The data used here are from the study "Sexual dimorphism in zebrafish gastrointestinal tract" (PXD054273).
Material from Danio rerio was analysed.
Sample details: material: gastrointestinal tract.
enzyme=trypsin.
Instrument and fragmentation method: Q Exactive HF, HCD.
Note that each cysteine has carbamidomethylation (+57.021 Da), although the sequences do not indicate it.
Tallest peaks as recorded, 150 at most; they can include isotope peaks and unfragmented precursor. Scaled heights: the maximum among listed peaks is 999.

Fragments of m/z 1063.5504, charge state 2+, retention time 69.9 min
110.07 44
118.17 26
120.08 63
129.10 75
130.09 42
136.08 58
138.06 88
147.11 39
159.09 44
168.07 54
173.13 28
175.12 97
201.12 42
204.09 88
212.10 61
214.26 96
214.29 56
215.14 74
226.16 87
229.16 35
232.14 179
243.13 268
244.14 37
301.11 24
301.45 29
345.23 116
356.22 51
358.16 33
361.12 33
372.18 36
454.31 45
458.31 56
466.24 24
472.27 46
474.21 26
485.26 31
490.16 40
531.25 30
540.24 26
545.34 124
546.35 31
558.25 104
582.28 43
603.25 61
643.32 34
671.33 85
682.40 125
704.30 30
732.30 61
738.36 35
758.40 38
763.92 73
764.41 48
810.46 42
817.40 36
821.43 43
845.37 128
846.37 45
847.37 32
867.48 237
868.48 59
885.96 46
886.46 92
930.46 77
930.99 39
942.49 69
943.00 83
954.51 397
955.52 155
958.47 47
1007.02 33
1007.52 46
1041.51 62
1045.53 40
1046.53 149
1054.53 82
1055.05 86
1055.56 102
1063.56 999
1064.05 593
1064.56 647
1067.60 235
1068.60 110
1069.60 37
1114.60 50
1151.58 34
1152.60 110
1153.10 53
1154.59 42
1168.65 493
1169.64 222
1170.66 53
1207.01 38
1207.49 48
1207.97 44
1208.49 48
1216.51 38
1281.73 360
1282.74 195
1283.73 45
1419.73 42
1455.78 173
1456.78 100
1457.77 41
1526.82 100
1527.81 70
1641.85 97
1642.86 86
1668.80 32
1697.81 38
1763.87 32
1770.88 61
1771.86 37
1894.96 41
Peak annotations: -
Peptide candidates: unidentified
Measured neutral mass: 2125.086 Da